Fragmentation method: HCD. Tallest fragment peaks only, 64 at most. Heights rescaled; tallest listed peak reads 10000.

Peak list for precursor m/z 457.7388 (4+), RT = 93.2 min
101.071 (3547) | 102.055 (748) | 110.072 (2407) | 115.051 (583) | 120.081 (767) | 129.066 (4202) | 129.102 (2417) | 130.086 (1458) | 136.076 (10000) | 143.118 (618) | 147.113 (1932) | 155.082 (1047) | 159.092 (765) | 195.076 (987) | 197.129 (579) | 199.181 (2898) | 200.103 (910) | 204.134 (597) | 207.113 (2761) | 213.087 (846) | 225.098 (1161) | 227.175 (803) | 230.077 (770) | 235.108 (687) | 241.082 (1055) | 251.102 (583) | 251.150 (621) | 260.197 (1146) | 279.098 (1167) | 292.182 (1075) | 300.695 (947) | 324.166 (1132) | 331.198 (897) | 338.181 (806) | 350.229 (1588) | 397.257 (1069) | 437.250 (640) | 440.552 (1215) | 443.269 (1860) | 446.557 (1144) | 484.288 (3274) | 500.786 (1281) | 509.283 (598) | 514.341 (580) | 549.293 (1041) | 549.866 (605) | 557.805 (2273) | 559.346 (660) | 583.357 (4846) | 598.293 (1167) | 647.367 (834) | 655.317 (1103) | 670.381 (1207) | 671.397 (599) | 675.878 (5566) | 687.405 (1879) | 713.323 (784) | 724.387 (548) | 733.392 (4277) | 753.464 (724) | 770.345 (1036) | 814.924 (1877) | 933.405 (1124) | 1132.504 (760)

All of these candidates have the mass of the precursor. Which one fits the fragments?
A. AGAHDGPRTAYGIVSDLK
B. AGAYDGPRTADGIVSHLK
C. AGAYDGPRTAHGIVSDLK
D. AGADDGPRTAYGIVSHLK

Answer: B
Per candidate, the matched b and y ions number 5 for A, 14 for B, 8 for C and 12 for D.

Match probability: 0.99
Peak identities: 147.113 y1, 260.197 y2, 397.257 y3, 484.288 y4, 583.357 y5, 292.182 y5²⁺, 753.464 y7, 647.367 y12²⁺, 675.878 y13²⁺, 733.392 y14²⁺, 814.924 y15²⁺, 129.066 b2, 200.103 b3, 1132.504 b12, 129.102 y1-H2O, 130.086 y1-NH3, 724.387 y14-H2O²⁺, 101.071 a2, 155.082 int. GP, 207.113 int. AY-CO, 225.098 int. SH, 235.108 int. AY, 251.102 int. YD-CO, 251.150 int. HL, 279.098 int. YD, 324.166 int. VSH, 338.181 int. SHL, 437.250 int. IVSH, 598.293 int. PRTADG, 110.072 imm. H, 136.076 imm. Y